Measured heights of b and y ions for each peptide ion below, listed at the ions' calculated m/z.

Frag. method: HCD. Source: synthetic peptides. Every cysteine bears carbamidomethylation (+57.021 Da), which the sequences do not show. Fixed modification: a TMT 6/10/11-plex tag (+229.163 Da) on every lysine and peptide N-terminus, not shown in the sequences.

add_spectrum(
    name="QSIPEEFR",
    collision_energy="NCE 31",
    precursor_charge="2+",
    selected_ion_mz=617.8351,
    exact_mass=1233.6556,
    peaks=[(175.119, 40, "y1"), (322.187, 100, "y2"), (358.229, 29, "b1"), (445.261, 32, "b2"), (451.230, 23, "y3"), (558.345, 75, "b3"), (655.398, 2, "b4"), (677.325, 26, "y5"), (784.440, 32, "b5"), (790.409, 6, "y6"), (877.441, 25, "y7"), (913.483, 62, "b6"), (1060.551, 12, "b7")]
)

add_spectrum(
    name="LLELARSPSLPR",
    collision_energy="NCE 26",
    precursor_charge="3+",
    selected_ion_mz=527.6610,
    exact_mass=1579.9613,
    peaks=[(175.119, 12, "y1"), (272.172, 4, "y2"), (285.174, 8, "y5^2"), (328.690, 6, "y6^2"), (343.254, 5, "b1"), (385.256, 4, "y3"), (406.741, 3, "y7^2"), (456.338, 5, "b2"), (463.305, 37, "b6^2"), (472.288, 3, "y4"), (498.801, 100, "y9^2"), (506.821, 19, "b7^2"), (563.322, 4, "y10^2"), (569.341, 27, "y5"), (585.381, 55, "b3"), (598.864, 9, "b9^2"), (619.864, 14, "y11^2"), (655.406, 59, "b10^2"), (656.373, 29, "y6"), (698.465, 11, "b4"), (703.932, 17, "b11^2"), (769.502, 6, "b5")]
)

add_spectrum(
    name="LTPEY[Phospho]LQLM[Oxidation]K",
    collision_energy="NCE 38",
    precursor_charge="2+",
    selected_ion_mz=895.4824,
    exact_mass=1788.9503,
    peaks=[(343.254, 92, "b1"), (376.276, 45, "y1"), (444.302, 100, "b2"), (523.311, 8, "y2"), (636.395, 7, "y3"), (670.397, 14, "b4"), (673.835, 2, "y8^2"), (764.454, 4, "y4"), (877.538, 3, "y5"), (913.427, 8, "b5"), (1026.511, 6, "b6"), (1120.568, 1, "y6"), (1154.570, 10, "b7"), (1267.654, 6, "b8"), (1346.663, 4, "y8"), (1447.711, 1, "y9")]
)

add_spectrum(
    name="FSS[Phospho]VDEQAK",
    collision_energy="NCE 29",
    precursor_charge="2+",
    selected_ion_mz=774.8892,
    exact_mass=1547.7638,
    peaks=[(376.276, 65, "y1"), (377.239, 64, "b1"), (447.313, 41, "y2"), (464.271, 36, "b2"), (575.371, 37, "y3"), (631.269, 4, "b3"), (704.414, 100, "y4"), (819.441, 37, "y5"), (845.364, 27, "b5"), (918.509, 40, "y6"), (974.407, 8, "b6"), (1173.503, 8, "b8")]
)

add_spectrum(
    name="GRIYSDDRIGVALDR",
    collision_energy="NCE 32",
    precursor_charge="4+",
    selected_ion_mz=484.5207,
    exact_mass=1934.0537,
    peaks=[(175.119, 44, "y1"), (398.214, 11, "b8^3"), (450.275, 22, "y8^2"), (461.253, 100, "b6^2"), (474.267, 22, "y4"), (507.788, 89, "y9^2"), (511.618, 11, "b12^3"), (518.767, 22, "b7^2"), (587.655, 56, "b14^3"), (608.818, 11, "y11^2")]
)

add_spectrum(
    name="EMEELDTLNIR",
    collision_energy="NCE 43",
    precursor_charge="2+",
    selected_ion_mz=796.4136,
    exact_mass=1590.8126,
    peaks=[(175.119, 100, "y1"), (288.203, 17, "y2"), (359.213, 63, "b1"), (402.246, 10, "y3"), (490.253, 28, "b2"), (515.330, 10, "y4"), (616.378, 90, "y5"), (619.296, 37, "b3"), (731.405, 6, "y6"), (748.339, 60, "b4"), (844.489, 12, "y7"), (861.423, 15, "b5"), (973.531, 7, "y8"), (976.449, 48, "b6"), (1077.497, 13, "b7"), (1102.574, 4, "y9"), (1190.581, 2, "b8"), (1233.614, 8, "y10"), (1304.624, 2, "b9")]
)

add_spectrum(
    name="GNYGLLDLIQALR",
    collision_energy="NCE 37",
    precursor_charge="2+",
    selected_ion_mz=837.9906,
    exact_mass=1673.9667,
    peaks=[(175.119, 49, "y1"), (287.192, 17, "b1"), (288.203, 6, "y2"), (359.240, 9, "y3"), (401.235, 29, "b2"), (487.299, 9, "y4"), (564.298, 17, "b3"), (600.383, 7, "y5"), (621.319, 30, "b4"), (694.898, 1, "y12^2"), (713.467, 100, "y6"), (734.403, 41, "b5"), (828.494, 14, "y7"), (847.488, 15, "b6"), (941.578, 13, "y8"), (962.514, 100, "b7"), (1054.662, 7, "y9"), (1075.599, 35, "b8"), (1111.683, 21, "y10"), (1188.683, 17, "b9"), (1274.747, 12, "y11"), (1316.741, 8, "b10"), (1387.778, 5, "b11"), (1388.790, 10, "y12"), (1500.862, 8, "b12")]
)

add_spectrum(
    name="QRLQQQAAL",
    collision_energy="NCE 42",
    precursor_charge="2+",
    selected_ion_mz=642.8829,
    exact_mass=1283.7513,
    peaks=[(132.102, 14, "y1"), (203.139, 13, "y2"), (358.229, 8, "b1"), (378.240, 14, "b4^2"), (442.269, 33, "b5^2"), (506.298, 100, "b6^2"), (514.330, 7, "b2"), (541.817, 42, "b7^2"), (577.336, 11, "b8^2"), (627.414, 7, "b3"), (755.473, 9, "b4"), (883.531, 11, "b5"), (927.537, 3, "y8"), (1011.590, 5, "b6"), (1082.627, 2, "b7")]
)

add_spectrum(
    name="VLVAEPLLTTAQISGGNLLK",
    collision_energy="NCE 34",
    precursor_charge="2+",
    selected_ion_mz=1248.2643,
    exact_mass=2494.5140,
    peaks=[(329.239, 37, "b1"), (376.276, 33, "y1"), (442.323, 47, "b2"), (489.360, 13, "y2"), (541.391, 55, "b3"), (602.444, 7, "y3"), (612.428, 43, "b4"), (716.487, 3, "y4"), (741.471, 100, "b5"), (773.508, 5, "y5"), (830.530, 13, "y6"), (838.524, 7, "b6"), (878.033, 3, "y15^2"), (917.562, 25, "y7"), (951.608, 13, "b7"), (1030.646, 10, "y8"), (1064.692, 13, "b8"), (1158.704, 8, "y9"), (1165.739, 7, "b9"), (1229.741, 8, "y10"), (1266.787, 3, "b10"), (1330.789, 10, "y11"), (1337.824, 2, "b11"), (1431.837, 13, "y12"), (1465.883, 3, "b12"), (1544.921, 5, "y13"), (1578.967, 3, "b13"), (1755.058, 18, "y15"), (1884.100, 3, "y16"), (1955.137, 3, "y17")]
)

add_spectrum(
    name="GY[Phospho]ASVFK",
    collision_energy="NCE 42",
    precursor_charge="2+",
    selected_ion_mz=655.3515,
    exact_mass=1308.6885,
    peaks=[(287.192, 82, "b1"), (376.276, 100, "y1"), (523.344, 69, "y2"), (530.221, 34, "b2"), (601.258, 23, "b3"), (622.413, 17, "y3"), (688.290, 30, "b4"), (709.445, 17, "y4"), (780.482, 9, "y5"), (787.359, 16, "b5"), (934.427, 11, "b6"), (1023.511, 2, "y6")]
)

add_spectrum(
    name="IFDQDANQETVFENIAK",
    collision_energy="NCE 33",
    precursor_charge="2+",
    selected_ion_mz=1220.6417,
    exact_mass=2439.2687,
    peaks=[(343.254, 56, "b1"), (376.276, 75, "y1"), (447.313, 70, "y2"), (490.323, 21, "b2"), (560.397, 20, "y3"), (605.350, 100, "b3"), (674.440, 33, "y4"), (733.408, 14, "b4"), (803.482, 18, "y5"), (848.435, 56, "b5"), (919.472, 14, "b6"), (950.551, 32, "y6"), (1033.515, 13, "b7"), (1049.619, 9, "y7"), (1150.667, 12, "y8"), (1161.574, 8, "b8"), (1279.710, 6, "y9"), (1290.616, 9, "b9"), (1391.664, 6, "b10"), (1407.768, 4, "y10"), (1490.732, 4, "b11"), (1521.811, 3, "y11"), (1592.848, 5, "y12"), (1637.801, 1, "b12"), (1766.844, 1, "b13"), (1835.934, 1, "y14")]
)

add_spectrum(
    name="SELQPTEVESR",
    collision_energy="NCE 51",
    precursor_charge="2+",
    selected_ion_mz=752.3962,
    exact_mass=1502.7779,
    peaks=[(175.119, 40, "y1"), (262.151, 45, "y2"), (317.202, 35, "b1"), (391.194, 4, "y3"), (409.206, 1, "y7^2"), (446.245, 100, "b2"), (473.235, 2, "y8^2"), (490.262, 8, "y4"), (559.329, 40, "b3"), (619.305, 1, "y5"), (687.387, 29, "b4"), (720.352, 1, "y6"), (817.405, 4, "y7"), (885.488, 1, "b6")]
)

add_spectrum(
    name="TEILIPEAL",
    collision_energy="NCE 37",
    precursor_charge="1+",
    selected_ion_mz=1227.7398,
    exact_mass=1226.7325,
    peaks=[(331.218, 11, "b1"), (429.234, 3, "y4"), (460.260, 88, "b2"), (573.345, 100, "b3"), (686.429, 80, "b4"), (799.513, 9, "b5")]
)